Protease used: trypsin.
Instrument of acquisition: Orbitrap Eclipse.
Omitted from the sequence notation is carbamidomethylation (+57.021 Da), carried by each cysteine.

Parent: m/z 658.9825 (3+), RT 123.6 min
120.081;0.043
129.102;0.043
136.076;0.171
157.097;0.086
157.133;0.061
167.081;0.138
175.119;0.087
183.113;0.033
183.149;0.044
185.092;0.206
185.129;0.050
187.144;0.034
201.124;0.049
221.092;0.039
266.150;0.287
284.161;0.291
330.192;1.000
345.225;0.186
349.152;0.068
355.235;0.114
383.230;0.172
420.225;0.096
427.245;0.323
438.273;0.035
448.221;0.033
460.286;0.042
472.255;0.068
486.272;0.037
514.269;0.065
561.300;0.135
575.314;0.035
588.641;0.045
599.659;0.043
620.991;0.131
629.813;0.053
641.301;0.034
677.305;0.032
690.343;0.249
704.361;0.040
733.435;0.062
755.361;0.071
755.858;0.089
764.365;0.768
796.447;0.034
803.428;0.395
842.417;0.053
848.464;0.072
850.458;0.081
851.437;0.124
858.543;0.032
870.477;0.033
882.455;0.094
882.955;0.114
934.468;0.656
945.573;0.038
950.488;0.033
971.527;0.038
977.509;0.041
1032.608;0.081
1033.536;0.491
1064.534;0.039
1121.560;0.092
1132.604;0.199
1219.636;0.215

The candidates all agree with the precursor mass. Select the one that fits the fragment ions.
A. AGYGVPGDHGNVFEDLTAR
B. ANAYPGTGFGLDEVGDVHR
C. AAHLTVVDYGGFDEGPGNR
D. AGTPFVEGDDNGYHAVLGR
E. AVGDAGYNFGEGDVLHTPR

AGYGVPGDHGNVFEDLTAR (A).

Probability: 99%
Identified fragments: {"120.08": "imm F", "136.08": "imm Y", "175.12": "y1", "349.15": "b4", "420.23": "a5", "448.22": "b5", "460.29": "y4", "575.31": "y5", "629.81": "y11++", "704.36": "y6", "755.36": "y14-H2O++", "755.86": "y14-NH3++", "764.37": "y14++", "842.42": "y16++", "851.44": "y7", "950.49": "y8", "1064.53": "y9", "1121.56": "y10"}